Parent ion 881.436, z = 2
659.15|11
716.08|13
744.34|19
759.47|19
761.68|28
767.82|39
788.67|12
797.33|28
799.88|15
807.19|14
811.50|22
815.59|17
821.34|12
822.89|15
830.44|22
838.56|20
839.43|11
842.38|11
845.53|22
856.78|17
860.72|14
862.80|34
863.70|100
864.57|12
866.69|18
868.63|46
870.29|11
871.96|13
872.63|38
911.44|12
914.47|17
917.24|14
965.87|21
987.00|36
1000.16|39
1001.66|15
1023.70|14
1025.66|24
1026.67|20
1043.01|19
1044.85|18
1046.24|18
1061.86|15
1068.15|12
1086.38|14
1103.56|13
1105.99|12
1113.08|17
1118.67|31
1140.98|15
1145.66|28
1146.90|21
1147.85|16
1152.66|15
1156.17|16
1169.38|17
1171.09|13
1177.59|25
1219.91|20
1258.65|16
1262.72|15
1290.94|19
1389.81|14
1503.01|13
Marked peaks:
- y_13++, 767.82
- p-H2O++, 872.63
- y_9, 1118.67
- y_6, 761.68
- y_10, 1219.91
- b_7, 759.47
- y_11, 1290.94
- b_11, 1258.65
- b_9, 1001.66
- b_12, 1389.81
- b_13, 1503.01
Match: LDQDATDEIEQMLLK, 98%
Mods: none; Chemical formula: C74H124N18O29S; Calculated monoisotopic mass: 1760.8502 Da; Bonds covered: 9 of 14; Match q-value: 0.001; Measured neutral mass: 1760.857 Da; Stretches of unproven order: L1-D2, Q3-D4, E8-I9, E10-Q11, L14-K15

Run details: Sample source (organism): Selaginella moellendorffii. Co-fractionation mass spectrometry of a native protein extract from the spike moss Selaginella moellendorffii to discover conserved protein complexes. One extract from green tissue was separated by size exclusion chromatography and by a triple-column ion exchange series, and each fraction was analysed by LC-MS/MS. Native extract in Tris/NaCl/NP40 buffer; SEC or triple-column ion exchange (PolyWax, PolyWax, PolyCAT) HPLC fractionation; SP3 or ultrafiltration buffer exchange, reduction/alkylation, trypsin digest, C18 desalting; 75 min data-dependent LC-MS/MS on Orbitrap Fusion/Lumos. Digested with trypsin. MS instrument: Orbitrap Fusion Lumos. Low-resolution MS/MS; allow 0.5 m/z on fragment masses.